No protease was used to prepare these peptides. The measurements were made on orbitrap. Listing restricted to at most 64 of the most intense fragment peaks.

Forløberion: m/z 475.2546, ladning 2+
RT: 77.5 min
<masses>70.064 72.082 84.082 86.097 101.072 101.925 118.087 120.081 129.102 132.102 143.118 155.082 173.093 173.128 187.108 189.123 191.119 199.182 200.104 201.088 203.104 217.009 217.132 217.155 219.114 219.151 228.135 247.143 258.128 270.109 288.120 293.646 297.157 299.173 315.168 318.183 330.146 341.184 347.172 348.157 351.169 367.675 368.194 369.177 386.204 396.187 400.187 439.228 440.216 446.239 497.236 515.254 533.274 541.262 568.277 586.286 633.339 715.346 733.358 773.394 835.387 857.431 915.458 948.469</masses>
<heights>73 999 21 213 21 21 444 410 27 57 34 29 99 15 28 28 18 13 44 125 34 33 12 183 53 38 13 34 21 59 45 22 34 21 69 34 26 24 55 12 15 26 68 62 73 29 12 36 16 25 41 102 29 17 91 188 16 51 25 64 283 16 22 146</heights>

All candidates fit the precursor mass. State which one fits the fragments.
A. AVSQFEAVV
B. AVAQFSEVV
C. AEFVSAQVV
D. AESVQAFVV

The peptide is AESVQAFVV (D). Matched fragment ions of the b and y series: 5 for A, 3 for B, 5 for C and 7 for D.

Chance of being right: 99%
Assigned peaks: [(72.082, "imm V"), (118.087, "y1"), (120.081, "imm F"), (586.286, "b6"), (217.155, "y2"), (201.088, "b2"), (515.254, "b5"), (173.093, "a2"), (568.277, "b6-H2O"), (386.204, "internal SVQA"), (315.168, "internal SVQ"), (369.177, "b4-H2O"), (270.109, "b3-H2O"), (347.172, "internal QAF"), (219.114, "internal AF"), (715.346, "b7-H2O"), (288.120, "b3"), (200.104, "internal QA"), (497.236, "b5-H2O"), (219.151, "internal FV-CO"), (318.183, "internal AFV"), (297.157, "internal SVQ-H2O"), (247.143, "internal FV"), (187.108, "internal SV"), (733.358, "b7"), (446.239, "internal VQAF"), (299.173, "internal VQA"), (101.072, "imm Q"), (191.119, "internal AF-CO"), (228.135, "internal VQ")]